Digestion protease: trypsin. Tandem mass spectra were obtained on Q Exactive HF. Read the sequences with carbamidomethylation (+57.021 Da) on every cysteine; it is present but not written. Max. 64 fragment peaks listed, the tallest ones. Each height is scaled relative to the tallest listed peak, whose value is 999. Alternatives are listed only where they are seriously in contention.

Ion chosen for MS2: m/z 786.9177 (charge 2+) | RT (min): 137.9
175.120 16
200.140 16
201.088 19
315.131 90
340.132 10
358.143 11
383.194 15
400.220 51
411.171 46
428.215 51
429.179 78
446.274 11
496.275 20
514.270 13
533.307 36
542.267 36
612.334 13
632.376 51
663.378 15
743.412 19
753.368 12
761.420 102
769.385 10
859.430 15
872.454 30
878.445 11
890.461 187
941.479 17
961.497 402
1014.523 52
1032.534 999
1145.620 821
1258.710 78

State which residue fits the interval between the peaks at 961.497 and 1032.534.
The separation is 71.037, consistent with alanine (A) at residue mass 71.037.

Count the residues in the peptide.
15 residues long.

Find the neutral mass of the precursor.
With 1.00728 as the proton mass, (m/z − 1.00728) × 2 = 1571.821 Da.

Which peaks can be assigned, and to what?
175.120	y1 +R
446.274	y4 +SAL
533.307	y5 +S
632.376	y6 +V
761.420	y7 +E
890.461	y8 +E
961.497	y9 +A
1032.534	y10 +A
1145.620	y11 +I
1258.710	y12 +I
201.088	b2 +AE
315.131	b3 +N
428.215	b4 +I
612.334	b6 +IA
743.412	y7-H2O
872.454	y8-H2O
1014.523	y10-H2O
400.220	a4

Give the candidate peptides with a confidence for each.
{"AENIIAAEEVSSALR": "near certain, 99%"}

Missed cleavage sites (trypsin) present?
No.